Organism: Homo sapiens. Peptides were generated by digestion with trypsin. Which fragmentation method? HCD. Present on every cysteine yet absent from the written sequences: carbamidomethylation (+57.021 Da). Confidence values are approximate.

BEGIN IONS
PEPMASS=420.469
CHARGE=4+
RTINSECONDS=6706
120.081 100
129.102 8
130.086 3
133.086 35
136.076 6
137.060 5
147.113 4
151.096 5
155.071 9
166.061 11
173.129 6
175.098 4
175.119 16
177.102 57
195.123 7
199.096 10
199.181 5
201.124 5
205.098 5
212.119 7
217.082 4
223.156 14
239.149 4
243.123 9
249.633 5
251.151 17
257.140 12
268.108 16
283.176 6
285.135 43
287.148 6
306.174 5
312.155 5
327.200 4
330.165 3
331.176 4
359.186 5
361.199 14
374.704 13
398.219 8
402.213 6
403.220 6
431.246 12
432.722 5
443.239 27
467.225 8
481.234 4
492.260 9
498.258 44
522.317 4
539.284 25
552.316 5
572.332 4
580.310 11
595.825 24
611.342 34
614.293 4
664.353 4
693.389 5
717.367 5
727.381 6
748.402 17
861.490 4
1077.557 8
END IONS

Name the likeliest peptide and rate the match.
GFFHISELHIHWR (0.99)

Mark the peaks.
mz,ion
120.081,F immonium
173.129,IS-CO internal
175.119,y1
177.102,a2
201.124,IS internal
205.098,b2
217.082,SE internal
223.156,HI-CO internal
249.633,y3 2+
251.151,HI internal
257.140,FH-CO internal
285.135,FH internal
306.174,y4 2+
312.155,ISE-H2O internal
330.165,ISE internal
361.199,y2
374.704,y5 2+
398.219,FHI internal
431.246,y6 2+
443.239,y10 3+
467.225,HISE internal
481.234,y3-NH3
492.260,y11 3+
498.258,y3
539.284,y8 2+
595.825,y9 2+
611.342,y4
664.353,y10 2+
748.402,y5
861.490,y6
1077.557,y8

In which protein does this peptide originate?
Zinc finger protein 664 (ZNF664, Q8N3J9), residues 39 to 51.

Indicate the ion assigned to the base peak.
The peak at m/z 120.081 is the ion F immonium, which here means the immonium ion of phenylalanine.

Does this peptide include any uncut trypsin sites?
The peptide contains none.